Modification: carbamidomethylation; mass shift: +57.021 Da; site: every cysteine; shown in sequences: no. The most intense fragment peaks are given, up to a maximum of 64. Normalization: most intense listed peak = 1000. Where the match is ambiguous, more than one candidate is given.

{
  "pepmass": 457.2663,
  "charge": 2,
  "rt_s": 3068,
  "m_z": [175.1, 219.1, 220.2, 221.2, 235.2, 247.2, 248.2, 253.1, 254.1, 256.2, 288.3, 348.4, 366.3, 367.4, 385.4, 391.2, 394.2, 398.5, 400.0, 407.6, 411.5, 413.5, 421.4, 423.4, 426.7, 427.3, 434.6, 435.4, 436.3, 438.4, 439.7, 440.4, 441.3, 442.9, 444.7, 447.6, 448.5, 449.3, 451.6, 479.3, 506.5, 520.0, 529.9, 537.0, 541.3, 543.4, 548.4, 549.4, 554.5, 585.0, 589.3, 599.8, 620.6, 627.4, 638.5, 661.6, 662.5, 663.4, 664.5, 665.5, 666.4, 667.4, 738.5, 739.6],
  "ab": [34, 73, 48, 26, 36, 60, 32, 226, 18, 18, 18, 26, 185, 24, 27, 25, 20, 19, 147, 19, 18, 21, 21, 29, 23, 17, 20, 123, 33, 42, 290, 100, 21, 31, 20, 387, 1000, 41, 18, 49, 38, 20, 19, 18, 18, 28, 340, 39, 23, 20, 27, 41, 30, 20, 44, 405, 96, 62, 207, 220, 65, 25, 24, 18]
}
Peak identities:
175.1 y1+
253.1 b2+
366.3 b3+
367.4 b3+ isotope
400.0 y6++
435.4 y3+
436.3 y3+ isotope
448.5 precursor-H2O++
479.3 b4+
548.4 y4+
549.4 y4+ isotope
661.6 y5+
662.5 y5+ isotope
Candidate sequences:
1. DHLLFLR - near certain
PTMs: none
Elemental formula: C43H68N12O10
Monoisotopic mass: 912.5181 Da
Matched intensity: 52%
Bonds covered: 5 of 6
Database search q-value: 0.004
Organism: Mus musculus
Measured neutral mass: 912.518 Da
Order taken from the database: F5-L6

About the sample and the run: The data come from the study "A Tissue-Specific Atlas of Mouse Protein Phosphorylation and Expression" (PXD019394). Taxon: Mus musculus. Conditions of this sample: run type: fraction series; material: brain; extract: whole proteome, in-gel tryptic digest; fraction: 2. Peptides were produced with trypsin as the protease. Run on LTQ Orbitrap, fragmented with CID. Fragment masses are of low resolution, good to about 0.5 m/z.